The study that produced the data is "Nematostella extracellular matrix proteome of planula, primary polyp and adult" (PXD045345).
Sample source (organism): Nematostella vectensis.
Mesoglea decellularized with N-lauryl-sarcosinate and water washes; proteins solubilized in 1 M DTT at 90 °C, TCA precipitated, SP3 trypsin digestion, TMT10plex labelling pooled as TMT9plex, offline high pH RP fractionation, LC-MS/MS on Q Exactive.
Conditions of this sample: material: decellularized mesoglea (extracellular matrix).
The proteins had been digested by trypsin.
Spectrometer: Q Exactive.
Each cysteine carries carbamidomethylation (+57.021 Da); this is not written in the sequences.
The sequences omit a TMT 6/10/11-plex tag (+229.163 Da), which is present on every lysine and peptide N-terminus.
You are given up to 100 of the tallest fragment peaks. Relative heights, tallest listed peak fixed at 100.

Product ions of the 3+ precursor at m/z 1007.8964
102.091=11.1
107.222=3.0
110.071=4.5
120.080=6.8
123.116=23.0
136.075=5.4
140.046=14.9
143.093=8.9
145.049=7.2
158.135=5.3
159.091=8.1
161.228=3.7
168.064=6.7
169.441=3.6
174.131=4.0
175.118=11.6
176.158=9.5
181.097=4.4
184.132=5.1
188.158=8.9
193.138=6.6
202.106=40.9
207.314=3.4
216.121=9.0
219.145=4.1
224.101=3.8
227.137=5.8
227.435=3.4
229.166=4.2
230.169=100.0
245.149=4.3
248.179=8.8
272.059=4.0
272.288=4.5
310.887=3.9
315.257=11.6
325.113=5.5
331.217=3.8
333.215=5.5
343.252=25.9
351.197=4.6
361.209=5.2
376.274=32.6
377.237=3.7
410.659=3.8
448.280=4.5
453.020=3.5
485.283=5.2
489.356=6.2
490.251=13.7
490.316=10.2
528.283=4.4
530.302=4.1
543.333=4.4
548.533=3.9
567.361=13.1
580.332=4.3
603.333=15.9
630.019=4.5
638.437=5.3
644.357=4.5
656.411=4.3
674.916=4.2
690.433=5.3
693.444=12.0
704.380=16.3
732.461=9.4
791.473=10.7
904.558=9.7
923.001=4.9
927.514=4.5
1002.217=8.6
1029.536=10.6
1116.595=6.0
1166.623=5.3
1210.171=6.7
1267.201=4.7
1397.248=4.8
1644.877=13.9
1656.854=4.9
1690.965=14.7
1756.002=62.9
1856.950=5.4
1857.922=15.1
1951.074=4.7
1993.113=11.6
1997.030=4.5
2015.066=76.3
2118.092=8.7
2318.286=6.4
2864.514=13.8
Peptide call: MELTPIDKEELSCILTSLNK 99%
Modified residues: only the fixed ones; Bond coverage: 12 of 19
Fragment ions:
m/z 230.169: tag ion
m/z 376.274: y1
m/z 704.380: b4
m/z 603.333: b3
m/z 1644.877: b10
m/z 490.251: b2
m/z 1993.113: y13
m/z 791.473: y5
m/z 1029.536: b7
m/z 490.316: y2
m/z 904.558: y6
m/z 2118.092: b14
m/z 1002.217: prec-NH3^3
m/z 1210.171: y17^2
m/z 2318.286: y16
m/z 333.215: a1
m/z 1166.623: b16^2
m/z 690.433: y4
m/z 361.209: b1
m/z 923.001: b12^2
m/z 580.332: y8-H2O^2